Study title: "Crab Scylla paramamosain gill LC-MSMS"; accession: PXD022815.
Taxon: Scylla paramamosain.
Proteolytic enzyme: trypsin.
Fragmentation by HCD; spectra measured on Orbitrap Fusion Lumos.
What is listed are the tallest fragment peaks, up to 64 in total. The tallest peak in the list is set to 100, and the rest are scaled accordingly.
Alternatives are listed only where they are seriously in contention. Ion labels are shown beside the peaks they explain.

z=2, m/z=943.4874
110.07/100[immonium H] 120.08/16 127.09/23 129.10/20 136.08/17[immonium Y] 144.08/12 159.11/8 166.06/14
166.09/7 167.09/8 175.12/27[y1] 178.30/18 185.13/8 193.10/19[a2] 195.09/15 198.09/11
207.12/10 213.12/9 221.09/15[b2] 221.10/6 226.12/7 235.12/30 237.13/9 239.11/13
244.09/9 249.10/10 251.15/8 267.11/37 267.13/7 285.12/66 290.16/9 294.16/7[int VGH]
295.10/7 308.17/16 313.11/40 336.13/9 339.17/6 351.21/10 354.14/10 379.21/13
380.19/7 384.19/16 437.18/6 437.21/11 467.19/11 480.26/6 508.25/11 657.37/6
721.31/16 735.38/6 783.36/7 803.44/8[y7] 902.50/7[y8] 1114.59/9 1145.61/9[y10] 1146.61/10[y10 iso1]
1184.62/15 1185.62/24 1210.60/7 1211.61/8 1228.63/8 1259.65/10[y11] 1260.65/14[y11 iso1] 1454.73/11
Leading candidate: GYLVGHNGWVTQIATNR
Certainty: high
Elemental formula: C84H128N26O24
Calculated monoisotopic mass: 1884.9595 Da
Precursor error: +0.4 ppm
Matched intensity: 26%
Bond coverage: 6 of 16
Source protein: Small ribosomal subunit protein RACK1 (O3P69_009504, A0A068CA57)
Position in protein: 9-25
Species: Scylla paramamosain